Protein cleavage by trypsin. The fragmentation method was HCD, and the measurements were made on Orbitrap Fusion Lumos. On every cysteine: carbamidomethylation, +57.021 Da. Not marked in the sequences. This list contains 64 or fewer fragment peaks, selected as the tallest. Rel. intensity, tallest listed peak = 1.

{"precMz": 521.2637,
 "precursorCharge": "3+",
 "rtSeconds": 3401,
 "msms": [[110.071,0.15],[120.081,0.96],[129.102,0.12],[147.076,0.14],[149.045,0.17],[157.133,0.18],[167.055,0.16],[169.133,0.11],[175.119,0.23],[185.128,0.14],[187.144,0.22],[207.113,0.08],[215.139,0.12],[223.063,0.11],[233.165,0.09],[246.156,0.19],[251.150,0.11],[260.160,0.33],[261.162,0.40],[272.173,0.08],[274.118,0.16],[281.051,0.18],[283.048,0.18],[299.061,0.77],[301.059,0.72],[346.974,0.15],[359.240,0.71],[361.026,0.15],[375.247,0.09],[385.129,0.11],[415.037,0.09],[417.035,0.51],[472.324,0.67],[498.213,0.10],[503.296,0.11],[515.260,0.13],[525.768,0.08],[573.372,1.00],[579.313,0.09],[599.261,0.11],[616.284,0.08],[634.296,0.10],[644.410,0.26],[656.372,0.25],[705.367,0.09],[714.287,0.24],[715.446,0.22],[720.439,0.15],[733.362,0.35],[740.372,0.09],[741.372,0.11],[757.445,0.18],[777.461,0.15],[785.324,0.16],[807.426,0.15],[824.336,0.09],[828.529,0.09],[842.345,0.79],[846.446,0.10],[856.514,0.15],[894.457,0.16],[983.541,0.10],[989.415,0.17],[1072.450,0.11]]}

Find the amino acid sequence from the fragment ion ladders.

The precursor sits at m/z 521.2637 with charge 3+, so the neutral mass is 1560.769 Da.

y series read C-terminus first; origin at water plus a proton (19.018):
y1 175.119: +156.101 = R
y2 246.156: +71.037 = A
y3 359.240: +113.084 = L/I
y4 472.324: +113.084 = L/I
y5 573.372: +101.048 = T
y6 720.439: +147.067 = F
y7 777.461: +57.022 = G
From: last y ion; to: whole peptide (MH+); difference: 784.32 = a stretch of undetermined residues

b ions in order from the N-terminus, measured from a proton (1.007):
b(n) 385.129: +384.122 = a stretch of undetermined residues
b(n) 498.213: +113.084 = L/I
b(n) 599.261: +101.048 = T
b(n) 714.287: +115.026 = D
b(n) 785.324: +71.037 = A
b(n) 842.345: +57.021 = G
b(n) 989.415: +147.070 = F

So far the sequence reads [gap 384.122]LTDAGFTLLAR, with masses in place of the unread parts. Any L could be I.

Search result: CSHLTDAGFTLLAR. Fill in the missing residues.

Gap 384.122 -> C(+57.02)SH (384.122)
The peptide's calculated mass is 1560.772 Da.

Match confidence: 99%
Matched peaks:
110.071: imm H
120.081: imm F
157.133: int(LA-28)
175.119: y1
185.128: int(LA)
187.144: int(LT-28)
215.139: int(LT)
246.156: y2
251.150: int(HL)
359.240: y3
385.129: b3
472.324: y4
498.213: b4
515.260: parent-18^3
573.372: y5
599.261: b5
714.287: b6
720.439: y6
777.461: y7
785.324: b7
824.336: b8-18
842.345: b8
989.415: b9
1072.450: b10-18